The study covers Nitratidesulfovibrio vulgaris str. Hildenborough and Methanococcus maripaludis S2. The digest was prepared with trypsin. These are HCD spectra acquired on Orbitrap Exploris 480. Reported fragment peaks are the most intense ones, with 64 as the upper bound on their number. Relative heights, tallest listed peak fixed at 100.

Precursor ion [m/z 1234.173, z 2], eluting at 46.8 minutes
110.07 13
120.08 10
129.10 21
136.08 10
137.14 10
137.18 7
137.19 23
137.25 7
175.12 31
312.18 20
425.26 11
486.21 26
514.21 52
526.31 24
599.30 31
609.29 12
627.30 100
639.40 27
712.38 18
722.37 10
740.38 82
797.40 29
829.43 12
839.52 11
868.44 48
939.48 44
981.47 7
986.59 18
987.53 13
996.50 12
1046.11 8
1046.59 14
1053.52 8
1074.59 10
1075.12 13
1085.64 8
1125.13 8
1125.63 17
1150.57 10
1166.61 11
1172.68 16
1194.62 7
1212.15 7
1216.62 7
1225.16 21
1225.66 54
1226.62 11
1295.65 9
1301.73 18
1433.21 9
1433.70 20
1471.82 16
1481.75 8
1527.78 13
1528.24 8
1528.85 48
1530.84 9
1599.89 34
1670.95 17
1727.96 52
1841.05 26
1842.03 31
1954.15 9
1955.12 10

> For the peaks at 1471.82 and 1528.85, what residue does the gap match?
Observed 57.03, residue mass 57.02, matched to glycine (G).

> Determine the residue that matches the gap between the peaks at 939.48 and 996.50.
With a residue mass of 57.02, glycine (G) matches the gap of 57.02.

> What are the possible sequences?
1. SMTGHLLGAAGGLESVFTVLTLHR, 0.99

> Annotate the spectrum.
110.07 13 immonium H
120.08 10 immonium F
129.10 21 n/a
136.08 10 n/a
137.14 10 n/a
137.18 7 n/a
137.19 23 n/a
137.25 7 n/a
175.12 31 y1
312.18 20 y2
425.26 11 y3
486.21 26 a5
514.21 52 b5
526.31 24 y4
599.30 31 a6
609.29 12 b6-H2O
627.30 100 b6
639.40 27 y5
712.38 18 a7
722.37 10 b7-H2O
740.38 82 b7
797.40 29 b8
829.43 12 n/a
839.52 11 y7
868.44 48 b9
939.48 44 b10
981.47 7 n/a
986.59 18 y8
987.53 13 n/a
996.50 12 b11
1046.11 8 y20++
1046.59 14 n/a
1053.52 8 b12
1074.59 10 y21++
1075.12 13 n/a
1085.64 8 y9
1125.13 8 y22++
1125.63 17 y22++ isotope
1150.57 10 n/a
1166.61 11 b13
1172.68 16 y10
1194.62 7 n/a
1212.15 7 n/a
1216.62 7 n/a
1225.16 21 p-H2O++
1225.66 54 p-NH3++
1226.62 11 n/a
1295.65 9 b14
1301.73 18 y11
1433.21 9 n/a
1433.70 20 n/a
1471.82 16 y13
1481.75 8 b16
1527.78 13 n/a
1528.24 8 n/a
1528.85 48 y14
1530.84 9 n/a
1599.89 34 y15
1670.95 17 y16
1727.96 52 y17
1841.05 26 y18
1842.03 31 n/a
1954.15 9 y19
1955.12 10 n/a

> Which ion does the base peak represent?
mz=627.30; ion=b6; description=the first 6 residues (SMTGHL), charge 1+

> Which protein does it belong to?
3-oxoacyl-[acyl-carrier-protein] synthase 2 (fabF, Q72CS9, Nitratidesulfovibrio vulgaris), residues 338 to 361.

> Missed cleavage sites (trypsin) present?
It has none.

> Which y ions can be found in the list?
y1, y2, y3, y4, y5, y7, y8, y9, y10, y11, y13, y14, y15, y16, y17, y18, y19, y20, y21 and y22.